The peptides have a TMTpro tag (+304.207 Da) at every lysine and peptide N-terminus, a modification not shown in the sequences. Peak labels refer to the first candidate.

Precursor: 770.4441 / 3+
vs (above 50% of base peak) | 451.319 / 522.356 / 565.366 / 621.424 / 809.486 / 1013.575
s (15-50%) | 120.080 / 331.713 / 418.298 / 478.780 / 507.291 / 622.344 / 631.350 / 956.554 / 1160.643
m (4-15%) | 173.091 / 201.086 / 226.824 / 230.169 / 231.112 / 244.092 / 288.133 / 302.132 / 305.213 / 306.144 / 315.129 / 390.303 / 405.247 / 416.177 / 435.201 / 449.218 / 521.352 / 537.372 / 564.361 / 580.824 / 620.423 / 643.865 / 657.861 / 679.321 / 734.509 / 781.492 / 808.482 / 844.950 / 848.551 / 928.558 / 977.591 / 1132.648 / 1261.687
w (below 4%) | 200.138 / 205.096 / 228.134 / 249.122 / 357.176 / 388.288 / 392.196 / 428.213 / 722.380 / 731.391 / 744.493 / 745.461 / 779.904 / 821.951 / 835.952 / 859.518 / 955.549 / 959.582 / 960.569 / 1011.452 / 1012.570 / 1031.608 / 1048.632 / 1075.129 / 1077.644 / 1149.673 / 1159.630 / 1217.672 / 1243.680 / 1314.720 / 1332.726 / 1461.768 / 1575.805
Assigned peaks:
621.424 y3+
522.356 y2+
809.486 b4+
565.366 b2+
1013.575 b6+
451.319 y1+
120.080 imm(F)
956.554 b5+
418.298 b1+
1160.643 b7+
631.350 y14+++
288.133 internal-GFT-H2O
734.509 y4+
848.551 y5+
781.492 a4+
928.558 a5+
1261.687 b8+
305.213 whole tag
1132.648 y8-NH3+
537.372 a2+
977.591 y6+
244.092 internal-EN
302.132 internal-TAE
315.129 internal-AEN
390.303 a1+
231.112 internal-FT-H2O
416.177 internal-TAEN
173.091 internal-TA
306.144 internal-GFT
201.086 internal-AE
449.218 internal-PFFG
200.138 internal-NI-CO
205.096 internal-FG
249.122 internal-FT
1048.632 y7+
428.213 internal-AENI
357.176 internal-ENI
1332.726 b9+
392.196 internal-FPF
1243.680 b8-H2O+
1461.768 b10+
228.134 internal-NI
960.569 y6-NH3+
1575.805 b11+
959.582 y6-H2O+
1149.673 y8+
1314.720 b9-H2O+
1031.608 y7-NH3+
Leading candidate: LFPFFGFTAENIVAK (secure)
Calculated mass: 2308.3117 Da
Precursor error: -0.5 ppm
Matched intensity: 78%
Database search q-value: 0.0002
Observed mass: 2308.310 Da

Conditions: The sample was digested using trypsin. The mass spectrometer was Orbitrap Fusion Lumos.